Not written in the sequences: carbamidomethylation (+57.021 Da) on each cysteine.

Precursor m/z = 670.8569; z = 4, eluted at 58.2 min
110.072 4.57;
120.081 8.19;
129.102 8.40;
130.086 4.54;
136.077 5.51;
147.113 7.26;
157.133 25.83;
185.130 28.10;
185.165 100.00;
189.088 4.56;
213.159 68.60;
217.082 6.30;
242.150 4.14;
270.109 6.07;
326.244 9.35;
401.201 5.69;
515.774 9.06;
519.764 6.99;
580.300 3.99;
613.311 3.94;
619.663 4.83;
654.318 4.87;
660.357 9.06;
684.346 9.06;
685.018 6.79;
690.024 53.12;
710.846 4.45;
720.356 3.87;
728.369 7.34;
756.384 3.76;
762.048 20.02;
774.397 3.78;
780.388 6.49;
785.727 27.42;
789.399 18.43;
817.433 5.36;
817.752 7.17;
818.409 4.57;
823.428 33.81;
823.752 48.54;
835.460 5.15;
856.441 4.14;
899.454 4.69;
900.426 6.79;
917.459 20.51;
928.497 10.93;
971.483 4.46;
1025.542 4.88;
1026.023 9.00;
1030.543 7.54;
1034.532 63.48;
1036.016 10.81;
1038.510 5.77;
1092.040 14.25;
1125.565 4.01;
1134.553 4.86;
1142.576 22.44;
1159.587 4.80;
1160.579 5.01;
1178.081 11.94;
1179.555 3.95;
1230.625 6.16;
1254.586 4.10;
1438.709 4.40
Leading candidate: IVLATDPDADRLAVAELQENGRWK 99%
Molecular formula: C117H190N34O38 | Error: +0.2 ppm | Explained intensity: 77% | Cleavages seen: 15 of 23 | Protein match: Glucose 1,6-bisphosphate synthase (Pgm2l1, Q8CAA7) | Residues: 327-350 | Observed mass: 2679.398 Da | Residues whose order the peaks leave open: P7-D8, A9-D10, R11-V14, N20-W23
Peak identities: y1-H2O at 129.102, y1-NH3 at 130.086, y1 at 147.113, LA-CO internal at 157.133, LA internal at 185.130, a2 at 185.165, TD-CO internal at 189.088, b2 at 213.159, TD internal at 217.082, LQ internal at 242.150, b3 at 326.244, LATD internal at 401.201, y8 2+ at 515.774, y9 2+ at 580.300, y5 at 660.357, y18 3+ at 690.024, y19 3+ at 728.369, y20 3+ at 762.048, y21 3+ at 785.727, y6 at 789.399, b16-NH3 2+ at 817.433, y22 3+ at 823.428, y14 2+ at 835.460, y23 3+ at 856.441, y7-H2O at 899.454, y7-NH3 at 900.426, y7 at 917.459, y16 2+ at 928.497, y18-NH3 2+ at 1026.023, y8 at 1030.543, y18 2+ at 1034.532, y19 2+ at 1092.040, y20 2+ at 1142.576, y9 at 1159.587, y21 2+ at 1178.081, y10 at 1230.625

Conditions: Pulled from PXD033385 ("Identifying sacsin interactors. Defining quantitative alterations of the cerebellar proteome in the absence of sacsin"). The study covers Homo sapiens and Mus musculus. Sample conditions: strain: C57BL/6; material: cerebellum; genotype: Sacs knockout; extract: whole tissue lysate (8 M urea); method: Orbitrap Exploris 480. Cleaved with trypsin. Fragmentation used: HCD.